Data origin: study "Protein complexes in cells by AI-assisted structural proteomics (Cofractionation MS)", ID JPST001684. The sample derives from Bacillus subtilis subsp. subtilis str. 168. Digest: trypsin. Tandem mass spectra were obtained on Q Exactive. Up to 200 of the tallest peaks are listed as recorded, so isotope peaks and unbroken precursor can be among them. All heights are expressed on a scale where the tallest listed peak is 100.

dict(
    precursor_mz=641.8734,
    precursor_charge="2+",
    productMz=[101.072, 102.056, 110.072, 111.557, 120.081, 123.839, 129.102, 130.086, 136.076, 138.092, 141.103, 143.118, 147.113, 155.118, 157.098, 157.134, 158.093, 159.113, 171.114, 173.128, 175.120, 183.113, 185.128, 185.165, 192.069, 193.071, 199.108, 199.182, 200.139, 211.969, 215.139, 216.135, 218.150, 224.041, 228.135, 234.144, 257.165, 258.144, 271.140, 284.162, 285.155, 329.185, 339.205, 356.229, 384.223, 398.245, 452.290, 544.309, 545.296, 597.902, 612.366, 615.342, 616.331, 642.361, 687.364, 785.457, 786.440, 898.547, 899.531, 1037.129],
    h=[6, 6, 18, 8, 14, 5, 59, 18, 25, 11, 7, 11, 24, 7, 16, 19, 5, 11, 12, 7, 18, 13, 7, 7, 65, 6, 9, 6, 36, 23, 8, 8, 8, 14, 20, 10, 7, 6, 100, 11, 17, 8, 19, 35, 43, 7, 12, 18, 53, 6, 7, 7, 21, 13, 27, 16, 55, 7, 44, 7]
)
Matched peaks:
m/z 147.11: y1 +K
m/z 218.15: y2 +A
m/z 545.30: y5 +PTQ(+0.98)
m/z 616.33: y6 +A
m/z 687.36: y7 +A
m/z 786.44: y8 +V
m/z 899.53: y9 +I
m/z 157.10: b2 +VG
m/z 271.14: b3 +N
m/z 384.22: b4 +I
m/z 130.09: y1-NH3
m/z 200.14: y2-H2O
m/z 329.19: y3-H2O
m/z 129.10: a2
m/z 356.23: a4
m/z 143.12: internal-VA-CO
m/z 171.11: internal-VA
m/z 199.11: internal-PT
m/z 228.14: internal-NI
m/z 285.16: internal-GNI
m/z 339.21: internal-VAAP
Sequence: VGNIIVAAPTQ(+0.98)AK (confidence 0.95)
Molecular formula: C57H99N15O18; Theoretical neutral mass: 1281.7293 Da; Precursor error: +2.3 ppm; Share of listed intensity explained: 58%; From protein: Uncharacterized protein YqjE (yqjE, P54542); Organism: Bacillus subtilis; Observed mass: 1281.732 Da; Order taken from the database: V1-G2, P9-Q11